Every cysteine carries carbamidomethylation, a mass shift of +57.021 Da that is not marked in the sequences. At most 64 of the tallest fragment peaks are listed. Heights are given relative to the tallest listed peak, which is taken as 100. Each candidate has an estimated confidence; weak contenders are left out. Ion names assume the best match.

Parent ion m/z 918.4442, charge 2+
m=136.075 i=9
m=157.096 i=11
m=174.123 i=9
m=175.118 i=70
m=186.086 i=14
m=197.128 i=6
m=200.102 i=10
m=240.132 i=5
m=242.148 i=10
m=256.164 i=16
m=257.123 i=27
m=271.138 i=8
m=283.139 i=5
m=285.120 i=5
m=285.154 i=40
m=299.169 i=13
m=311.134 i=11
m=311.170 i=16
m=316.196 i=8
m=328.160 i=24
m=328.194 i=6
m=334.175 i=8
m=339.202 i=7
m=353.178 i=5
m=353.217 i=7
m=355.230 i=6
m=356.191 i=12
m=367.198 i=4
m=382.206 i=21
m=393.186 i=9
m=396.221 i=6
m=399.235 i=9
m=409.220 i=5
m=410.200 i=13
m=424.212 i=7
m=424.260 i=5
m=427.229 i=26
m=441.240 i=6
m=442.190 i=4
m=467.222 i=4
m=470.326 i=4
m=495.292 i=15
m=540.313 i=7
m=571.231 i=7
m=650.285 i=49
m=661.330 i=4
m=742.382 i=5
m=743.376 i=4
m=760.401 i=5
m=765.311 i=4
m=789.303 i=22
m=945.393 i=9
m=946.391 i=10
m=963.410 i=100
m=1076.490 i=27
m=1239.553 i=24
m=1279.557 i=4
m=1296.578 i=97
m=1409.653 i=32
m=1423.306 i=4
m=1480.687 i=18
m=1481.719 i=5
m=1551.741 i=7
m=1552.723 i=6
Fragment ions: 175.12 [y1 +R], 1409.65 [y10], 242.15 [b2 +QL], 427.23 [b5 +AGG], 1076.49 [y8-NH3], 353.18 [b4-NH3], 409.22 [b5-H2O], 410.20 [b5-NH3], 399.24 [a5], 136.08 [imm Y]
Candidate sequences:
1. QLAGGRCEVENQYRR	probable, 90%
Precursor error: -6.4 ppm
Cleavages seen: 3 of 14
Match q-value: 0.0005
Protein's organism: Nitrospira moscoviensis
Measured neutral mass: 1834.874 Da
Order not fixed by the main ion series: Q1-L2, A3-G5, R6-R14

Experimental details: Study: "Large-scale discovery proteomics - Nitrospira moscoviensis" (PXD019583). Sample source (organism): Nitrospira moscoviensis. Sample conditions: run type: fraction series; strain: M-1; genome: NZ_CP011801.1; material: cells; medium: NOB mineral salts medium with nitrite; setting: membrane bioreactor, steady state; extract: soluble protein fraction, high pH reversed-phase fractionated; fraction: high pH fraction 4. The proteins were cleaved with trypsin. Spectra were acquired on Q Exactive.